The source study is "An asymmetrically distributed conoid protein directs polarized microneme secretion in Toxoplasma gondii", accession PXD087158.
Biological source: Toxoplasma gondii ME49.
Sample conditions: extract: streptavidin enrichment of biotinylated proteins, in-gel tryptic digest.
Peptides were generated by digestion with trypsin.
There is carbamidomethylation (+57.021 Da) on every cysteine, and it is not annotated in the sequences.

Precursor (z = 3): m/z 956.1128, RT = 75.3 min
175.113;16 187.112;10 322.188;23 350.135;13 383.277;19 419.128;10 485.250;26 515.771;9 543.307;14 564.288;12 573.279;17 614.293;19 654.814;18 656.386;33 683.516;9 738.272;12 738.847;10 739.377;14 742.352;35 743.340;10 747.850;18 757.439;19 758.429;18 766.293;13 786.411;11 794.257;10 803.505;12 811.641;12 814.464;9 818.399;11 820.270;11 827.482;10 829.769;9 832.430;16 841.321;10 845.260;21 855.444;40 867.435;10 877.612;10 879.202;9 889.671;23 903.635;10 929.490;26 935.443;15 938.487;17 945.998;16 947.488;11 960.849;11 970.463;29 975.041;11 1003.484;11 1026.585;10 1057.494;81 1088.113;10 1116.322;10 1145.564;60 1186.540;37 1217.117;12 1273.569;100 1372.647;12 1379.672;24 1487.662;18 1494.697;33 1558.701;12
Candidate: RLLCLTGDTDYADVSESDLQEYFR
Conf.: 0.99
Modifications: only the fixed ones; Molecular formula: C123H188N32O45S; Calculated mass: 2865.3127 Da; Precursor error: +1.3 ppm; Explained intensity: 63%; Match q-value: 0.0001; From protein: Transmembrane protein (TGME49_311230, A0A125YPQ0); Protein's organism: Toxoplasma gondii; Neutral mass: 2865.317 Da
Explained peaks:
1273.569	y_10
1057.494	y_8
1145.564	b_10
855.444	y_6
1186.540	y_9
742.352	y_5
656.386	b_5
1494.697	b_13
970.463	y_7
485.250	y_3
929.490	b_8
1379.672	b_12
322.188	y_2
757.439	b_6
614.293	y_4
383.277	b_3
747.850	b_13^2+
1487.662	y_12
654.814	b_11^2+
573.279	b_10^2+
543.307	b_4
350.135	int DYA
1372.647	y_11
1558.701	y_13
738.847	b_13-H2O^2+
515.771	b_9^2+
814.464	b_7